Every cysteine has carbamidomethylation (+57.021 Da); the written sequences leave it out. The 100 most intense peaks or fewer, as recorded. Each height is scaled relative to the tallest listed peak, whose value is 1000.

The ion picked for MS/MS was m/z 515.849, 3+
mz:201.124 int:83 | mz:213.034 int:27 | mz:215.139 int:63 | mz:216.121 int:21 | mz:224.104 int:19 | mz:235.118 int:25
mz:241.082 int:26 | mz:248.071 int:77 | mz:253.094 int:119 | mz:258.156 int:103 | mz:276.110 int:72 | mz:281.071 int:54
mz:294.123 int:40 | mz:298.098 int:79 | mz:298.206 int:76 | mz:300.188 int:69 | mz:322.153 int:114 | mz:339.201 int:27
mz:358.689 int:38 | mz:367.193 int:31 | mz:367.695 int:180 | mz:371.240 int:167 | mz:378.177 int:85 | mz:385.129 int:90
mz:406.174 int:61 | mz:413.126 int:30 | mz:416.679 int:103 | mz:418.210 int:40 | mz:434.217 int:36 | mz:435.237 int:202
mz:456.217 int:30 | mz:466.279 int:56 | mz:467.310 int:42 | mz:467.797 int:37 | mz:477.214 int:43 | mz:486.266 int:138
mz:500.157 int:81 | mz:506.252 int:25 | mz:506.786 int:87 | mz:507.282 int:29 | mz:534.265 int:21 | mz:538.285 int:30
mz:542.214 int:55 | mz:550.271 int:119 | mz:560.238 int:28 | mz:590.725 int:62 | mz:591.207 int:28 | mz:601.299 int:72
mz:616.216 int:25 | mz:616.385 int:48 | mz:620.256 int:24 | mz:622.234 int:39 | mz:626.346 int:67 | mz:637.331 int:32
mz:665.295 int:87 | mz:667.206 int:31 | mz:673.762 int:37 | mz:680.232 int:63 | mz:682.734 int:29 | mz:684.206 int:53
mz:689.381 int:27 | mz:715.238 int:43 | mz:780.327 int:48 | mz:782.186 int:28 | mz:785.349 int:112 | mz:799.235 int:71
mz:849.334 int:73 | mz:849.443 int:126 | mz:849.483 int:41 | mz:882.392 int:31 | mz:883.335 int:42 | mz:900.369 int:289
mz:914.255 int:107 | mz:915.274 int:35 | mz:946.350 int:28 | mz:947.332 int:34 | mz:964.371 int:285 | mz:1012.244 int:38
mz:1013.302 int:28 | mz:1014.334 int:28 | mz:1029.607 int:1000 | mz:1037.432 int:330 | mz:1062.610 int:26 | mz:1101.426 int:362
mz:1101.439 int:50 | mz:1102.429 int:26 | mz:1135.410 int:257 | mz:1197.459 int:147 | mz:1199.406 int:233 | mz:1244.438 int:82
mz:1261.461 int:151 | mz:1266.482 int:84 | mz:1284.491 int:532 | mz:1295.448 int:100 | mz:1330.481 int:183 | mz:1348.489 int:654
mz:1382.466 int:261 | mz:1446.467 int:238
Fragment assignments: [(258.156, "y2-CH4SO"), (322.153, "y2"), (371.240, "y3-CH4SO"), (385.129, "internal-SCH"), (413.126, "internal-CHD"), (418.210, "y3-NH3"), (435.237, "y3"), (486.266, "y4-CH4SO"), (500.157, "internal-SCHD"), (550.271, "y4"), (591.207, "y9-H2O^2"), (601.299, "y5-CH4SO"), (665.295, "y5"), (680.232, "y10^2"), (715.238, "y11-NH3^2"), (780.327, "y6"), (849.334, "y7-H3PO4"), (947.332, "y7"), (964.371, "y8-H3PO4"), (1101.426, "y9-H3PO4"), (1102.429, "y9-H3PO4 isotope"), (1135.410, "y9-CH4SO"), (1199.406, "y9"), (1261.461, "y10-H3PO4"), (1295.448, "y10-CH4SO"), (1348.489, "y11-H3PO4"), (1382.466, "y11-CH4SO"), (1446.467, "y11")]
Best candidate: VSCHDS(+79.97)DDDIM(+15.99)R
Match confidence: 0.99
Modifications: phosphorylation on S6 and oxidation on M11 | Chemical formula: C55H89N18O28PS2 | Monoisotopic mass: 1544.5273 Da | Share of listed intensity explained: 41% | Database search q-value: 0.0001 | Protein's organism: Homo sapiens | Precursor neutral mass: 1544.525 Da

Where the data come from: Material from Homo sapiens was analysed. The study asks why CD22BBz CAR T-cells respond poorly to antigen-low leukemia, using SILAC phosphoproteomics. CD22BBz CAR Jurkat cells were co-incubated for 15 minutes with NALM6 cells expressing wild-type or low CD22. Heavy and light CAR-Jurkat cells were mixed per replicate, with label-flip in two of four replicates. Proteolysis was carried out with trypsin. Analysis was carried out on Q Exactive HF-X. Peaks come from MaxQuant's processed lists, in which most multiply charged fragments are given as 1+.